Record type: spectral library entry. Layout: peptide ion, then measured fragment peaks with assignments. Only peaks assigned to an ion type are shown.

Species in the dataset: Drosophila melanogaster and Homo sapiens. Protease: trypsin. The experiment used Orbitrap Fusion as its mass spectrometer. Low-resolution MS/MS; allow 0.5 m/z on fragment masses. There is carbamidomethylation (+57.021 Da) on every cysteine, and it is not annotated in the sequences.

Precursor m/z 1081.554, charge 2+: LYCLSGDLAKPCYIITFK
120.11 10 Imm-F
136.05 27 Imm-Y
147.08 29 y1+
249.10 33 a2+
276.17 12 y2-H2O+
277.08 28 b2+
294.12 49 y2+
395.18 72 y3+
396.15 18 y3+ isotope
409.01 10 a3+
437.09 87 b3+
438.07 30 b3+ isotope
508.18 33 y4+
509.15 12 y4+ isotope
550.13 17 b4+
621.21 14 y5+ or y10++
637.18 10 b5+
763.44 12 y13++
806.99 11 y14++
863.47 19 y15++
922.25 11 b8+
943.59 73 y16++
993.29 17 b9+
994.26 13 b9+ isotope
1041.40 100 y8+
1042.33 65 y8+ isotope
1072.73 22 prec-H2O++
1169.49 23 y9+
1170.46 20 y9+ isotope
1240.53 11 y10+
Estimated confidence: firm, 99%

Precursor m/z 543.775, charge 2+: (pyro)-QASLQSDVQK
129.17 71 y1-H2O+
147.14 45 y1+
183.12 10 b2+
242.15 15 a3+
257.16 16 y2-H2O+
258.15 32 y2-NH3+
270.11 13 b3+
275.20 26 y2+
355.18 28 a4+
365.09 14 b4-H2O+
374.26 21 y3+
383.18 22 b4+
409.28 9 y7++
489.25 17 y4+
511.20 9 b5+
576.24 100 y5+
577.22 25 y5+ isotope
686.29 16 y6-H2O+
704.29 60 y6+
705.25 19 y6+ isotope
887.40 33 y8-NH3+
Estimated confidence: firm, 99%